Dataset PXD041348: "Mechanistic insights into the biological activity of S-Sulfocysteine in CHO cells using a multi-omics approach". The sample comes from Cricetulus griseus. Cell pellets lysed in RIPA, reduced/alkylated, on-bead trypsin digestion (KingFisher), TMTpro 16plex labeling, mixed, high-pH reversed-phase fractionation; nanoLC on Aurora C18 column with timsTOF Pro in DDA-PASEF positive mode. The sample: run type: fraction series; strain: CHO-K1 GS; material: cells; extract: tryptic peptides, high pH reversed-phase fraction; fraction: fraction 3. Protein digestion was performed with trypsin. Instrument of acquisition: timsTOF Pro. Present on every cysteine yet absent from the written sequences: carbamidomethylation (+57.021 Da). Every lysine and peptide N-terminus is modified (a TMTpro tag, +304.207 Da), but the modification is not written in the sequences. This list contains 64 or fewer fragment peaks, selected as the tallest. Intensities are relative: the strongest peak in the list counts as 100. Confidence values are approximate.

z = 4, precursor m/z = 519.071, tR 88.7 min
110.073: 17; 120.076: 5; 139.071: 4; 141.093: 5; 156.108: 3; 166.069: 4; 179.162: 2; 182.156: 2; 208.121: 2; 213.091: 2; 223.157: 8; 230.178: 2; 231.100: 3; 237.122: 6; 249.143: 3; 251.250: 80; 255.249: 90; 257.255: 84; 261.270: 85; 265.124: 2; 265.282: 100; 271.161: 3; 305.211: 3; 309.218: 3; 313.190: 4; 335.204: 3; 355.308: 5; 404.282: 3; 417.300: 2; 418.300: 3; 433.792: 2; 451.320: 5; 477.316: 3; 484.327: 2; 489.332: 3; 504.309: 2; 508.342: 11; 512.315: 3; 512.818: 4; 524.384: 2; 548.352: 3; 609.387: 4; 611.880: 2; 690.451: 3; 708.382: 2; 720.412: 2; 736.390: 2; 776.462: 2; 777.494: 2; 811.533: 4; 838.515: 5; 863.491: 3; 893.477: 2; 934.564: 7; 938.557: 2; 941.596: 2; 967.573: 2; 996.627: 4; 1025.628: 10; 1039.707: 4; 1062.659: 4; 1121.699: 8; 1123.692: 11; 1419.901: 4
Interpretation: TKEGVVEITGK
Conf.: highly likely, 90%
Theoretical neutral mass: 2072.2663 Da; Bond coverage: 6 of 10; Source protein: Heat shock protein beta-1 (Hspb1, A0A8C2QII0); Species: Cricetulus griseus; Neutral mass: 2072.255 Da; Stretches of unproven order: T1-G4, E7-I8
Annotated peaks: 451.320 = y1, 504.309 = b4-NH3++, 508.342 = y2, 512.818 = b4++, 609.387 = y3, 611.880 = b6++, 1123.692 = b5